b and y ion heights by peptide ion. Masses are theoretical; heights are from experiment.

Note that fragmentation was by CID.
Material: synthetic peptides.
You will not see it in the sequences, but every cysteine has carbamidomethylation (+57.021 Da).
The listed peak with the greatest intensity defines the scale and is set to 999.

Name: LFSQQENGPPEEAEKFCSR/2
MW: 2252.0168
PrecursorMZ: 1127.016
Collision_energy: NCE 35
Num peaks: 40
348.192 3 b3
422.182 182 y3
476.250 28 b4
569.250 406 y4
578.259 3 y9²⁺
604.309 26 b5
675.311 66 y11²⁺
697.345 483 y5
703.822 37 y12²⁺
733.352 66 b6
760.844 23 y13²⁺
825.365 42 y14²⁺
826.388 229 y6
847.394 48 b7
889.394 52 y15²⁺
897.425 424 y7
904.416 101 b8
916.429 6 b16²⁺
953.423 62 y16²⁺
996.444 12 b17²⁺
996.939 559 y17²⁺
1001.469 28 b9
1026.467 327 y8
1070.474 126 y18²⁺
1098.521 19 b10
1155.510 44 y9
1227.564 49 b11
1252.563 215 y10
1349.615 999 y11
1356.607 51 b12
1406.637 701 y12
1427.644 41 b13
1520.680 536 y13
1556.686 60 b14
1649.722 202 y14
1684.781 46 b15
1777.781 34 y15
1831.850 64 b16
1991.880 20 b17
1992.872 21 y17

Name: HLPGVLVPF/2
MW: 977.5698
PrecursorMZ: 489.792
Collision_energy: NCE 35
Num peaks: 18
166.086 5 y1
203.116 2 b4²⁺
251.150 4 b2
263.139 769 y2
309.192 3 b6²⁺
348.203 5 b3
362.207 41 y3
405.224 14 b4
407.253 54 b8²⁺
475.292 101 y4
504.293 13 b5
574.360 3 y5
617.377 52 b6
631.381 1 y6
716.445 999 b7
728.434 1 y7
813.498 5 b8
841.518 1 y8

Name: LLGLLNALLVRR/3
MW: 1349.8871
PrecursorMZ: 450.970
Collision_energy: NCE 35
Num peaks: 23
175.119 1 y1
215.648 1 y3²⁺
227.175 59 b2
272.190 1 y4²⁺
284.197 6 b3
328.732 1 y5²⁺
331.220 1 y2
364.250 1 y6²⁺
397.281 6 b4
421.272 12 y7²⁺
430.288 1 y3
477.814 38 y8²⁺
510.365 2 b5
534.356 11 y9²⁺
543.373 1 y4
562.867 999 y10²⁺
588.895 1 b11²⁺
619.409 43 y11²⁺
624.408 9 b6
656.457 1 y5
695.445 1 b7
727.494 1 y6
808.529 1 b8

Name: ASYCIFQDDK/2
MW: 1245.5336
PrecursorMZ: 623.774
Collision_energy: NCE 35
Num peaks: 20
262.140 93 y2
322.140 17 b3
326.650 1 y5²⁺
377.167 184 y3
383.193 1 y6²⁺
463.208 21 y7²⁺
482.170 88 b4
505.225 230 y4
544.740 999 y8²⁺
588.255 94 y9²⁺
595.254 186 b5
652.294 617 y5
742.323 88 b6
765.378 318 y6
870.381 113 b7
925.408 379 y7
985.408 89 b8
1088.472 107 y8
1100.435 61 b9
1175.504 6 y9

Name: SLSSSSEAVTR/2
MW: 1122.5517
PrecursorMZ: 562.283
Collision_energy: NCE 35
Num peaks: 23
175.119 32 y1
201.123 203 b2
276.167 200 y2
288.155 81 b3
288.161 81 y5²⁺
375.187 137 b4
375.193 137 y7²⁺
375.235 137 y3
418.709 1 y8²⁺
446.272 138 y4
462.219 209 b5
462.225 209 y9²⁺
518.767 11 y10²⁺
549.251 34 b6
575.315 116 y5
662.347 260 y6
678.294 37 b7
749.331 264 b8
749.379 264 y7
836.411 228 y8
848.400 94 b9
923.443 999 y9
949.447 38 b10

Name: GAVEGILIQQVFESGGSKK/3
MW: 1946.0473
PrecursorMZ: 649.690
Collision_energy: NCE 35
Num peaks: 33
210.134 1 y4²⁺
228.134 40 b3
275.208 1 y2
282.161 1 y6²⁺
346.682 4 y7²⁺
357.177 58 b4
362.240 2 y3
414.198 16 b5
419.261 1 y4
420.217 5 y8²⁺
469.751 6 y9²⁺
476.283 6 y5
527.282 61 b6
533.780 13 y10²⁺
563.315 12 y6
597.809 74 y11²⁺
640.366 139 b7
692.357 9 y7
710.893 332 y13²⁺
753.451 26 b8
767.435 159 y14²⁺
795.946 945 y15²⁺
839.426 18 y8
860.467 999 y16²⁺
881.509 10 b9
900.978 18 b18²⁺
910.002 188 y17²⁺
938.494 10 y9
945.520 2 y18²⁺
1009.568 2 b10
1066.553 9 y10
1108.636 2 b11
1384.747 1 b13

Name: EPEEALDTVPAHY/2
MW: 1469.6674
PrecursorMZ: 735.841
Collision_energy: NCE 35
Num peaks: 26
227.103 3 b2
319.140 64 y2
344.177 1 y6²⁺
356.145 7 b3
390.177 17 y3
401.690 4 y7²⁺
458.232 5 y8²⁺
485.188 14 b4
487.230 999 y4
556.225 36 b5
558.272 7 y10²⁺
586.298 51 y5
645.304 30 b12²⁺
669.309 132 b6
671.320 22 y12²⁺
687.346 68 y6
784.336 366 b7
802.373 177 y7
885.384 2 b8
915.457 95 y8
984.452 131 b9
986.494 33 y9
1081.505 1 b10
1115.537 6 y10
1152.542 8 b11
1244.579 5 y11

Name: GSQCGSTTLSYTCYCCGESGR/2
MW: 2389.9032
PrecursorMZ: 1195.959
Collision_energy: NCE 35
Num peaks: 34
433.150 11 b4
448.215 7 y4
490.171 9 b5
505.237 40 y5
577.203 26 b6
625.223 11 y10²⁺
665.267 122 y6
678.251 19 b7
750.271 2 y12²⁺
779.299 13 b8
806.813 4 y13²⁺
825.298 252 y7
857.337 82 y14²⁺
892.383 94 b9
951.377 4 y16²⁺
979.415 55 b10
988.361 216 y8
1059.903 155 y18²⁺
1142.478 76 b11
1148.392 407 y9
1243.526 45 b12
1249.439 619 y10
1403.557 36 b13
1412.503 416 y11
1499.535 999 y12
1566.620 45 b14
1612.619 237 y13
1713.667 206 y14
1726.651 30 b15
1814.714 115 y15
1886.681 22 b16
1901.746 27 y16
1943.703 9 b17
1958.768 49 y17